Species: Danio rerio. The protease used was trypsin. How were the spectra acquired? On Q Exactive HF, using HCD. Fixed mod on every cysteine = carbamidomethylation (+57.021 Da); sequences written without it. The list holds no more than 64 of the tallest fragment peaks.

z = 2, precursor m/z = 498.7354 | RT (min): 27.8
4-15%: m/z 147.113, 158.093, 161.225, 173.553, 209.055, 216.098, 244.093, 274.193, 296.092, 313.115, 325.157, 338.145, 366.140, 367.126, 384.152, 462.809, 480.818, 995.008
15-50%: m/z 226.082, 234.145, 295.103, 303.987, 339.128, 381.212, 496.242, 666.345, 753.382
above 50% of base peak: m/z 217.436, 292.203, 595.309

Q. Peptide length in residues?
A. Length: 9 residues.

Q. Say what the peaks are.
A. y1+ 147.113 | a2+ 216.098 | b2-H2O+ 226.082 | y2+ 234.145 | b2+ 244.093 | b3-H2O+ 313.115 | y3+ 381.212 | b4-H2O+ 384.152 | y4+ 496.242 | y5+ 595.309 | y6+ 666.345 | y7+ 753.382

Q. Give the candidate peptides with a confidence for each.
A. ENSAVDFSK (confidence 99%)

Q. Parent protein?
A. Sodium-driven chloride bicarbonate exchanger isoform X1 (slc4a10a, A0AC58GS41), residues 381 to 389.